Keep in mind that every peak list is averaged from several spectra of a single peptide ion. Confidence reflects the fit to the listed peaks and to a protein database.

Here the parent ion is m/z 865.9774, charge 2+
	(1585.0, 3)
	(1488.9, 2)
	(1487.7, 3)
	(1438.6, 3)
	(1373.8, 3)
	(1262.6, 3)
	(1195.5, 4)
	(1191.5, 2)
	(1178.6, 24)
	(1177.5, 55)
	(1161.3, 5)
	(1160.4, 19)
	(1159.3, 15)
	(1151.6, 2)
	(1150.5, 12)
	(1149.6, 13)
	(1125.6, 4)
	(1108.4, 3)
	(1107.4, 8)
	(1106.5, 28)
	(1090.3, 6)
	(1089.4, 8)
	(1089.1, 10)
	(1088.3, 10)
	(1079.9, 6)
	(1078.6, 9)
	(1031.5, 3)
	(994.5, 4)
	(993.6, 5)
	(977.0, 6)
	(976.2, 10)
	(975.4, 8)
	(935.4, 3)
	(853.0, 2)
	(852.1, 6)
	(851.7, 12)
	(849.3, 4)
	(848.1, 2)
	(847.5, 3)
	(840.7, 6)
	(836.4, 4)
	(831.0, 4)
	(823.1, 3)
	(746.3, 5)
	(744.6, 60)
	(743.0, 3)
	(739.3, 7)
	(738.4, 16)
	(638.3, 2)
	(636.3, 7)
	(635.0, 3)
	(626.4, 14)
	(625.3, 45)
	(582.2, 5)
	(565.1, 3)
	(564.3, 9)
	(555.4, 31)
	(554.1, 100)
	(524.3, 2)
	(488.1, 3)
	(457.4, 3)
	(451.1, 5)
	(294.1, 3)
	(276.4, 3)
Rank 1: ENPQIANLLLAPYFK (0.99)
Modifications: none
Chemical formula: C82H127N19O22
Calculated monoisotopic mass: 1729.9403 Da
Explained intensity: 70%
From protein: 6-phosphogluconate dehydrogenase, decarboxylating (gnd, P00350)
Protein positions: 380-394
Organism: Escherichia coli
Peak labels:
- 294.1: y2
- 451.1: b4-H2O
- 554.1: y4
- 564.3: b5-H2O
- 582.2: b5
- 625.3: y5
- 626.4: y5 isotope
- 636.3: b6-NH3
- 738.4: y6
- 744.6: y13++
- 851.7: y7
- 975.4: b9-H2O
- 993.6: b9
- 994.5: b9 isotope
- 1078.6: y9
- 1106.5: b10
- 1107.4: b10 isotope
- 1149.6: y10
- 1150.5: y10 isotope
- 1160.4: b11-NH3
- 1161.3: b11-NH3 isotope
- 1177.5: b11
- 1178.6: b11 isotope
- 1262.6: y11
- 1373.8: y12-NH3
- 1487.7: y13

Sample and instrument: The sample was prepared from Escherichia coli. MS/MS fragmentation: CID. Low-resolution MS/MS; allow 0.5 m/z on fragment masses.